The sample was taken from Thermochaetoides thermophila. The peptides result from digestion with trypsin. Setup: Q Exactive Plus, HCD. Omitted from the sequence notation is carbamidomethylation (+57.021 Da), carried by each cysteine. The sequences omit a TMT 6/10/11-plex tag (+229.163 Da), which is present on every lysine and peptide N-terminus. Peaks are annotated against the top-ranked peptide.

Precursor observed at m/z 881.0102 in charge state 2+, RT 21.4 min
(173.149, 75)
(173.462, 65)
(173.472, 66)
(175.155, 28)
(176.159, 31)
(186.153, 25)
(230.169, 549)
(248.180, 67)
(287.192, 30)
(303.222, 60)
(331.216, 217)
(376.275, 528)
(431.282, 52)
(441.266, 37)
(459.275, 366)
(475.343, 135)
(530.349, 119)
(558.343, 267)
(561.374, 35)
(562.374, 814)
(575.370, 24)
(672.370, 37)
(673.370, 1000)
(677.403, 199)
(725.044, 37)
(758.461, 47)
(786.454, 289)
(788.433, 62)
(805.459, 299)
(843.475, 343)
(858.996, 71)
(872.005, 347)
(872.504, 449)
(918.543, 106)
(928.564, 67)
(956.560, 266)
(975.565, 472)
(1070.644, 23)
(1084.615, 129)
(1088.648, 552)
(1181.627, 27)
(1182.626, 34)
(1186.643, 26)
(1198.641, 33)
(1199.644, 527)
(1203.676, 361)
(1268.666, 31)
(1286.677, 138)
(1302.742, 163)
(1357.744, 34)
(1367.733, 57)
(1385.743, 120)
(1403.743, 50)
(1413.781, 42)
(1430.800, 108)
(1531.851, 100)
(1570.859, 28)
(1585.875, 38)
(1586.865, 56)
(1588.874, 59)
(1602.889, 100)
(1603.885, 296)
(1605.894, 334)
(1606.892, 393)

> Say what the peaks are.
tag ion at 230.169, a1+ at 303.222, b1+ at 331.216, y1+ at 376.275, a2+ at 431.282, b2-H2O+ at 441.266, b2+ at 459.275, y2+ at 475.343, a3+ at 530.349, b3+ at 558.343, y3+ at 562.374, b4+ at 673.370, y4+ at 677.403, a5+ at 758.461, b5+ at 786.454, y5-NH3+ at 788.433, y5+ at 805.459, b6+ at 843.475, precursor-H2O++ at 872.005, precursor-NH3++ at 872.504, y6+ at 918.543, a7+ at 928.564, b7+ at 956.560, y7+ at 975.565, y8-H2O+ at 1070.644, b8+ at 1084.615, y8+ at 1088.648, b9-H2O+ at 1181.627, b9-NH3+ at 1182.626, y9-NH3+ at 1186.643, b9+ at 1199.644, y9+ at 1203.676, b10-H2O+ at 1268.666, b10+ at 1286.677, y10+ at 1302.742, a11+ at 1357.744, b11-H2O+ at 1367.733, b11+ at 1385.743, y11-NH3+ at 1413.781, y11+ at 1430.800

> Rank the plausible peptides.
TQVDLGIQDSVK
Certainty: very high
Runners-up: none found

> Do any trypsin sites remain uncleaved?
Missed cleavages: none.

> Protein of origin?
fumarate reductase (NADH) (CTHT_0054940, G0SBV6, Chaetomium thermophilum), residues 56 to 67.

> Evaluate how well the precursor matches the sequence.
Compared with the calculated m/z (881.0116), the error amounts to -1.5 ppm.